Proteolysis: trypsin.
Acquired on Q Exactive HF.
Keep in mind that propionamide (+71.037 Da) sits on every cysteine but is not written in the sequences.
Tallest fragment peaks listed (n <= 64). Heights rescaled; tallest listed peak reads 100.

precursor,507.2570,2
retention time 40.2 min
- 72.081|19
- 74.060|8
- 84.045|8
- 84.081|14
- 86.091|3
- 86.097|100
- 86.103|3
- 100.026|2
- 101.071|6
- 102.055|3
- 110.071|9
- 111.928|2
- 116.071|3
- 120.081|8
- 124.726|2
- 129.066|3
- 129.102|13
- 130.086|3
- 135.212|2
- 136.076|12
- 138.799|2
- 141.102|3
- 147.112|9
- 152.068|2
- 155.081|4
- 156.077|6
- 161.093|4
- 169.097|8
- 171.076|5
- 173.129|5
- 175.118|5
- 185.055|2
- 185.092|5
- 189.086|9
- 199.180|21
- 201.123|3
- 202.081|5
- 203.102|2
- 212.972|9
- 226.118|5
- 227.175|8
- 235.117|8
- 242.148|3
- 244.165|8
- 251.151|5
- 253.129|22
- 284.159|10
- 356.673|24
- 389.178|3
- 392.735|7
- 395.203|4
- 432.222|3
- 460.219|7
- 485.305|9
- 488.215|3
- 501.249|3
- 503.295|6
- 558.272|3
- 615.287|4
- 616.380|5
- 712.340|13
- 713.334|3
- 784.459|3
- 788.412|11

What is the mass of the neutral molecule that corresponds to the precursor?
The m/z less the proton mass (1.00728), all multiplied by 2, is 1012.499 Da.

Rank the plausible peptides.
{"TSLPGYAAPH": "99%"}

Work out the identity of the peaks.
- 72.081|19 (?)
- 74.060|8 (a1)
- 84.045|8 (?)
- 84.081|14 (?)
- 86.091|3 (?)
- 86.097|100 (immonium L/I)
- 86.103|3 (?)
- 100.026|2 (?)
- 101.071|6 (?)
- 102.055|3 (?)
- 110.071|9 (immonium H)
- 111.928|2 (?)
- 116.071|3 (?)
- 120.081|8 (?)
- 124.726|2 (?)
- 129.066|3 (?)
- 129.102|13 (?)
- 130.086|3 (?)
- 135.212|2 (?)
- 136.076|12 (immonium Y)
- 138.799|2 (?)
- 141.102|3 (int AP-CO)
- 147.112|9 (?)
- 152.068|2 (?)
- 155.081|4 (int PG)
- 156.077|6 (y1)
- 161.093|4 (a2)
- 169.097|8 (int AP)
- 171.076|5 (b2-H2O)
- 173.129|5 (int SL-CO)
- 175.118|5 (?)
- 185.055|2 (?)
- 185.092|5 (?)
- 189.086|9 (b2)
- 199.180|21 (?)
- 201.123|3 (int SL)
- 202.081|5 (?)
- 203.102|2 (?)
- 212.972|9 (?)
- 226.118|5 (?)
- 227.175|8 (?)
- 235.117|8 (y2-H2O)
- 242.148|3 (?)
- 244.165|8 (?)
- 251.151|5 (?)
- 253.129|22 (y2)
- 284.159|10 (b3-H2O)
- 356.673|24 (y7++)
- 389.178|3 (int PGYA)
- 392.735|7 (?)
- 395.203|4 (y4)
- 432.222|3 (?)
- 460.219|7 (int PGYAA)
- 485.305|9 (?)
- 488.215|3 (?)
- 501.249|3 (?)
- 503.295|6 (?)
- 558.272|3 (?)
- 615.287|4 (y6)
- 616.380|5 (?)
- 712.340|13 (y7)
- 713.334|3 (?)
- 784.459|3 (?)
- 788.412|11 (?)

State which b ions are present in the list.
b2.

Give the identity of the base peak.
The signal at m/z 86.097 is annotated immonium L/I: the immonium ion of leucine or isoleucine.

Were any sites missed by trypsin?
Count: 0.